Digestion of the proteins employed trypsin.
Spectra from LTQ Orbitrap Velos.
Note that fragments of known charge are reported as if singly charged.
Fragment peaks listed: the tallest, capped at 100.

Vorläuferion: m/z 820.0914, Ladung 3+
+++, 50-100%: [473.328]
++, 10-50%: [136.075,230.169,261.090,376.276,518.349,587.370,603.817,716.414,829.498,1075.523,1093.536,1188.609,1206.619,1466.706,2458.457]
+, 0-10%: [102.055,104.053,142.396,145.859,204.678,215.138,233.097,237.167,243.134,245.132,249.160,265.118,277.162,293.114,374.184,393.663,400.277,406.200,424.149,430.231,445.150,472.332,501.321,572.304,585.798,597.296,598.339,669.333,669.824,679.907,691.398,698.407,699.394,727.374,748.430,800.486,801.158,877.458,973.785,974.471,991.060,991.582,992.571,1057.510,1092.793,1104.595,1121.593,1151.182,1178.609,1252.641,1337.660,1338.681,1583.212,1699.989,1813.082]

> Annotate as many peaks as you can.
102.055 (E immonium), 104.053 (M immonium), 136.075 (Y immonium), 215.138 (internal IT), 230.169 (cleaved tag), 233.097 (internal ME-CO), 237.167 (y2++), 243.134 (internal LE), 245.132 (internal LM), 261.090 (internal ME), 265.118 (internal EY-CO), 293.114 (internal EY), 376.276 (y1), 400.277 (b2), 406.200 (internal EYL), 473.328 (y2), 501.321 (b3), 587.370 (y3), 691.398 (b4), 698.407 (y4-H2O), 699.394 (y4-NH3), 716.414 (y4), 829.498 (y5), 877.458 (b6), 974.471 (b7-H2O), 992.571 (y6), 1075.523 (b8-H2O), 1093.536 (b8), 1121.593 (y7), 1188.609 (b9-H2O), 1206.619 (b9), 1252.641 (y8), 1337.660 (b10), 1466.706 (b11)

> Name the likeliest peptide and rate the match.
(+229.16)-GITW(+3.99)GEDTLMEYLENPK(+229.16)
Posterior probability: 90%

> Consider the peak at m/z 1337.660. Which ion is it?
The ion at m/z 1337.660 is b10, corresponding to the first 10 residues (GITWGEDTLM), charge 1+.

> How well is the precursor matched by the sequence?
Since the calculated m/z is 820.0907, the error works out to +0.8 ppm.

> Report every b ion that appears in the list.
b2, b3, b4, b6, b8, b9, b10 and b11.